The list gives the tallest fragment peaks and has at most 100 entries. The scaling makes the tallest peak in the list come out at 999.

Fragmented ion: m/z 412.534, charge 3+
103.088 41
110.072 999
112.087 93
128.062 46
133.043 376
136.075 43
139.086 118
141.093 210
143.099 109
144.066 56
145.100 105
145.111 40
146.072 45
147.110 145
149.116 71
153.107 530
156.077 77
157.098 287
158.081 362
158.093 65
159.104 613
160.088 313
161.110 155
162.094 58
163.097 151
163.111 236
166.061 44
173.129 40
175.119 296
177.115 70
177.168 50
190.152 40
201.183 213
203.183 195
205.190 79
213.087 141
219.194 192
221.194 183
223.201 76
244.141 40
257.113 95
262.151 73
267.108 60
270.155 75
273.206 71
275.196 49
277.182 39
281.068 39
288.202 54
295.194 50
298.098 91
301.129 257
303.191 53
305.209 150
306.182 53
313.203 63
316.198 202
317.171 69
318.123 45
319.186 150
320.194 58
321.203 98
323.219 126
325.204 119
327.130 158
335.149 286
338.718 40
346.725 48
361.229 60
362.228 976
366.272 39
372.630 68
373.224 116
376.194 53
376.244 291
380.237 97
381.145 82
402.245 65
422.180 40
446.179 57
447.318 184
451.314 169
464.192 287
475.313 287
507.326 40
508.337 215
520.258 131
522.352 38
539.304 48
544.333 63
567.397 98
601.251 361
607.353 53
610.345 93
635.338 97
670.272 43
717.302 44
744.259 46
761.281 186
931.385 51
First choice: [iTRAQ8plex]-GIC[Carbamidomethyl]HEC[Carbamidomethyl]R
Probability: 99%
Mods: an iTRAQ 8-plex tag on the N-terminus, carbamidomethylation on C3 and carbamidomethylation on C6
Theoretical neutral mass: 1234.5854 Da
Share of listed intensity explained: 36%
Bonds covered: 6 of 6
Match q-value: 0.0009
Source protein: Laminin subunit beta-1 (C7M84_007646, A0A423TBN1)
Specificity: one end was not made by the enzyme
Order not shown by the fragments: none
Assigned peaks: immonium H = 110.072; immonium R-NH3 = 112.087; immonium C(cam) = 133.043; y1-NH3 = 158.093; y1 = 175.119; y4 2+ = 301.129; y2-NH3 = 318.123; y2 = 335.149; b1 = 362.228; y5-NH3 2+ = 372.630; y5 2+ = 381.145; y3-H2O = 446.179; a2 = 447.318; y3 = 464.192; b2 = 475.313; y4 = 601.251; a3 = 607.353; b3 = 635.338; y5-NH3 = 744.259; y5 = 761.281

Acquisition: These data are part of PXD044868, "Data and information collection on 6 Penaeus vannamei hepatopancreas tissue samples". organism=Penaeus vannamei. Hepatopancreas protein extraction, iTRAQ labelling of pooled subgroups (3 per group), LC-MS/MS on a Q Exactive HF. Experimental condition: material: hepatopancreas; treatment: white spot syndrome virus infection; time: 12 h post infection. The protein sample was treated with trypsin for digestion. Note that the instrument was Q Exactive HF.